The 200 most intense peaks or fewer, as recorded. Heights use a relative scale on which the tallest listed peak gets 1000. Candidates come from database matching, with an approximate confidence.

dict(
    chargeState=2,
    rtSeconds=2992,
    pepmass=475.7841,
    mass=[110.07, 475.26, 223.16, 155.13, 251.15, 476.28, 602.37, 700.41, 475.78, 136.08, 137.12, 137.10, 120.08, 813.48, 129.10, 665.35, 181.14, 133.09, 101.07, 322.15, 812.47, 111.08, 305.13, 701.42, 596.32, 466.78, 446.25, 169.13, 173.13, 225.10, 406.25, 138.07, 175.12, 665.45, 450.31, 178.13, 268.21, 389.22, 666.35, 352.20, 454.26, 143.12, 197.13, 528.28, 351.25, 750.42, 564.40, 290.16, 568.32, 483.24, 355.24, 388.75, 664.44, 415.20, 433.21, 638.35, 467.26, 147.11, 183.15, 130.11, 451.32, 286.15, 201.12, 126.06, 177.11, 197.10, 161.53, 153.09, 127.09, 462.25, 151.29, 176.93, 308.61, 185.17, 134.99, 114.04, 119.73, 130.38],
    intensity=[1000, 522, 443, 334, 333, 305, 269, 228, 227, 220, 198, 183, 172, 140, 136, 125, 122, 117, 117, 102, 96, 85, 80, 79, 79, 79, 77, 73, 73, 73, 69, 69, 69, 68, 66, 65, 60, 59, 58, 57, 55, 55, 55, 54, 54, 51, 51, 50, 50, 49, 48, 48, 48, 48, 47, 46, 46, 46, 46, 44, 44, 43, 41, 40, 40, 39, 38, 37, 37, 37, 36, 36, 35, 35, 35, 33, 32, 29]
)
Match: HITMLSIK(+8) (99%)
Calculated mass: 949.5510 Da
Precursor mass error: +2.8 ppm
Explained intensity: 44%
Bonds covered: 6 of 7
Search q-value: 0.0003
Source protein: CUB domain-containing protein 1 (CDCP1, Q9H5V8)
Location: 64-71
Organism: Homo sapiens
Observed mass: 949.554 Da
Order taken from the database: H1-I2
Peak identities: 110.07 imm. H | 111.08 imm. H isotope | 137.12 y1-H2O | 155.13 y1 | 173.13 int. LS-CO | 201.12 int. LS | 223.16 a2 | 251.15 b2 | 268.21 y2 | 352.20 b3 | 355.24 y3 | 433.21 int. TMLS | 450.31 y4-H2O | 466.78 parent-H2O++ | 475.78 parent++ | 483.24 b4 | 596.32 b5 | 665.35 b6-H2O | 666.35 b6-H2O isotope | 700.41 y6 | 701.42 y6 isotope

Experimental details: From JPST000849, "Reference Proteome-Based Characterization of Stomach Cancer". The sample originates from Homo sapiens. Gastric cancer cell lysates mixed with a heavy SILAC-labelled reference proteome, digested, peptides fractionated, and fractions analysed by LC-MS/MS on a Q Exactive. The sample: strain: SNU-1; material: cells; health: stomach cancer; fraction: fraction 7. Proteins were cut into peptides with trypsin. Instrument used: Q Exactive. Fragmentation used: HCD.